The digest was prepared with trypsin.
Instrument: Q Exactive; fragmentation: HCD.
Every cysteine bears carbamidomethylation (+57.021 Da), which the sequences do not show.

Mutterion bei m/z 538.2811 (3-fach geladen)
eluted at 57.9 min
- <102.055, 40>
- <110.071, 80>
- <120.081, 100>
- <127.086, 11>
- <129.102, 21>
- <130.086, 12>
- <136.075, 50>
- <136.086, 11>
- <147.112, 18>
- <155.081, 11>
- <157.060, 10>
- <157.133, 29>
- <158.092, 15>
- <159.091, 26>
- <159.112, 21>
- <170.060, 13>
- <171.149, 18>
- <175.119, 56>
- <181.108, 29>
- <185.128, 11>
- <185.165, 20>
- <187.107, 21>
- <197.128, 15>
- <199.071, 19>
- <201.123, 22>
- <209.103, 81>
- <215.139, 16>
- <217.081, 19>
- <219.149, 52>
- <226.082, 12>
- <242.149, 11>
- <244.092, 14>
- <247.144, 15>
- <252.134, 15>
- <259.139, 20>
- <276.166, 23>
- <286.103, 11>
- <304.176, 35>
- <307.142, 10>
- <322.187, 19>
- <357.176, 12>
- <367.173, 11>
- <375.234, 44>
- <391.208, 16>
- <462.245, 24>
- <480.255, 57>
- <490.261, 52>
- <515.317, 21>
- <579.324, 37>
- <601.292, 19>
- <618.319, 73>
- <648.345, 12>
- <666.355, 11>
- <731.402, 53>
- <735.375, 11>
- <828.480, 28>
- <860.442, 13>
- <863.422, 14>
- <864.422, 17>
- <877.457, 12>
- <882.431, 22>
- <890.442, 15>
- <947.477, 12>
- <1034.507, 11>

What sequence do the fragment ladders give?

The precursor ion (m/z 538.2811, charge 3+) has a neutral mass of 1611.821 Da.

y-ion ladder, read starting at the C-terminus, from H2O plus a proton (19.018):
y1 175.119: +156.101 = R
y2 276.166: +101.047 = T
y3 375.234: +99.068 = V
y4 490.261: +115.027 = D
y5 618.319: +128.058 = Q
y6 731.402: +113.083 = L/I
y7 860.442: +129.040 = E
y8 947.477: +87.035 = S
y9 1034.507: +87.030 = S
MH+ minus the last y ion: 578.32 = an open gap

With a proton (1.007) as the starting point, the b ladder from the N-terminus reads:
b2 209.103: +208.096 = a gap (could be A + H, in either order)
b3 322.187: +113.084 = L/I
b5 480.255: +158.068 = a gap (could be A + S, or G + T, in either order)
b6 579.324: +99.069 = V
b7 666.355: +87.031 = S
b9 882.431: +216.076 = a gap (could be D + T, or E + S, in either order)

Together the steps give <208.096>L<158.068>VSSELQDVTR, with each open stretch written as its mass. Mass does not tell L from I, so L stands for either.

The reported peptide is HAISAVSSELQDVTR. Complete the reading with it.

- HA: calculated 208.096, observed 208.096
- SA: calculated 158.069, observed 158.068
The whole peptide comes to 1611.822 Da, against 1611.821 measured.

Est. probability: 0.99
Explained peaks:
immonium E: 102.055
immonium H: 110.071
AI-CO internal: 157.133
y1-NH3: 158.092
VS-CO internal: 159.112
y1: 175.119
a2: 181.108
AI internal: 185.128
VS internal: 187.107
SE-H2O internal: 199.071
IS internal: 201.123
b2: 209.103
SE internal: 217.081
LQ internal: 242.149
QD internal: 244.092
y2-NH3: 259.139
y2: 276.166
b3-H2O: 304.176
b3: 322.187
LQD internal: 357.176
y3: 375.234
b4-H2O: 391.208
b5-H2O: 462.245
b5: 480.255
y4: 490.261
b6: 579.324
y5-NH3: 601.292
y5: 618.319
b7-H2O: 648.345
b7: 666.355
y6: 731.402
b8-H2O: 735.375
y7: 860.442
b9-H2O: 864.422
b9: 882.431
y8: 947.477
y9: 1034.507